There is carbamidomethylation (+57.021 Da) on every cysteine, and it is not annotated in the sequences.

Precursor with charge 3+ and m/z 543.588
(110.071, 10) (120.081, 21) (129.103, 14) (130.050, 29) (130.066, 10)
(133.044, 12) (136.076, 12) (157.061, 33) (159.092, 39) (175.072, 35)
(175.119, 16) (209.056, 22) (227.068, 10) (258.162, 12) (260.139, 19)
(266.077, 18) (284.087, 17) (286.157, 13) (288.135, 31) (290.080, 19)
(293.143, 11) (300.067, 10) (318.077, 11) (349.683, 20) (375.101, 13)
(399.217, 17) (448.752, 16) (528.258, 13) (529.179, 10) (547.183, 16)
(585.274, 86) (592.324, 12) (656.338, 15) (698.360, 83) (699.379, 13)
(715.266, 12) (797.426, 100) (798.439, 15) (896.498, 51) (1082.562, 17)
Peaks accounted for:
Imm-H: 110.071
a1+: 130.050
Imm-C(cam): 133.044
Imm-W: 159.092
y1+: 175.119
internal-WV-CO: 258.162
internal-TW-CO: 260.139
internal-WV: 286.157
internal-TW: 288.135
a2+: 290.080
y5++: 293.143
b2-H2O+: 300.067
b2+: 318.077
y6++: 349.683
b3+: 375.101
y7++: 399.217
y8++: 448.752
y4+: 528.258
b5-H2O+: 529.179
b5+: 547.183
y5+: 585.274
y10++: 592.324
y12++: 656.338
y6+: 698.360
y7+: 797.426
y8+: 896.498
y9+: 1082.562
Sequence: [Acetyl]-DCGATWVVLGHSER
Certainty: 0.99
Modified residues: acetylation on the N-terminus; Chemical formula: C69H105N21O23S; Theoretical neutral mass: 1627.7413 Da; Source protein: Triosephosphate isomerase (TPI1, P60174); Position in protein: 86-99; Taxon: Homo sapiens; Precursor neutral mass: 1627.742 Da

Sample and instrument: This one is from Homo sapiens. Protease used: trypsin. The method of fragmentation was HCD.